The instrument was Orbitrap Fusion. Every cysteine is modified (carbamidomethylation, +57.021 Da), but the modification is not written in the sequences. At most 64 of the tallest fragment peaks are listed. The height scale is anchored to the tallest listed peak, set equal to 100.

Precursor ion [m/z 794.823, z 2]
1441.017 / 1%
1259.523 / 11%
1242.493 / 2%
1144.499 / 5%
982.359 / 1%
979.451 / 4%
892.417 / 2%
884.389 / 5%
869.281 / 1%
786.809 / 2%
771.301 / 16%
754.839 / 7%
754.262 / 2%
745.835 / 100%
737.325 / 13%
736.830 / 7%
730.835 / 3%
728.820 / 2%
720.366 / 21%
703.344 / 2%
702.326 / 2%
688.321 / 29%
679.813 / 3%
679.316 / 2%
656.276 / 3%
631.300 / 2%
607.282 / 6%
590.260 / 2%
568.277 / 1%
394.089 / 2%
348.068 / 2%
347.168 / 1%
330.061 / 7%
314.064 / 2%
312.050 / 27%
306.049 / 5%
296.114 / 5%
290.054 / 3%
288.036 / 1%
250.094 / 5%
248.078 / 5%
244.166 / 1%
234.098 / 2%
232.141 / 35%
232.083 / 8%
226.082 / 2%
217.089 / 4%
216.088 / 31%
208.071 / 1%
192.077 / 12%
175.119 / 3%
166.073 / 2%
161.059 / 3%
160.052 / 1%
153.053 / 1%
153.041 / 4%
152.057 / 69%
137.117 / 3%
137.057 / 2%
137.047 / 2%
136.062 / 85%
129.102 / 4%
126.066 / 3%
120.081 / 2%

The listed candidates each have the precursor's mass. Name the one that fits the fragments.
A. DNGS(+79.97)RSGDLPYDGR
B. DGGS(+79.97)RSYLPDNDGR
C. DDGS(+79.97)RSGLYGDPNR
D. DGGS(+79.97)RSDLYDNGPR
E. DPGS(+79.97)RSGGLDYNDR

Choice A (DNGS(+79.97)RSGDLPYDGR).

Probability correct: 99%
Interpreted peaks: 745.835 [precursor-H3PO4++], 232.141 [y2+], 688.321 [y13-H3PO4++], 720.366 [y6+], 771.301 [b8-H3PO4+], 737.325 [y13++], 1259.523 [b12-H3PO4+], 607.282 [y5+], 1144.499 [b11-H3PO4+], 884.389 [b9-H3PO4+], 979.451 [y9+], 656.276 [b7-H3PO4+], 175.119 [y1+], 1242.493 [b11+], 754.262 [b7+], 892.417 [y8+], 631.300 [y12-H3PO4++], 590.260 [y5-NH3+], 703.344 [y6-NH3+], 347.168 [y3+], 568.277 [y10++], 869.281 [b8+], 982.359 [b9+]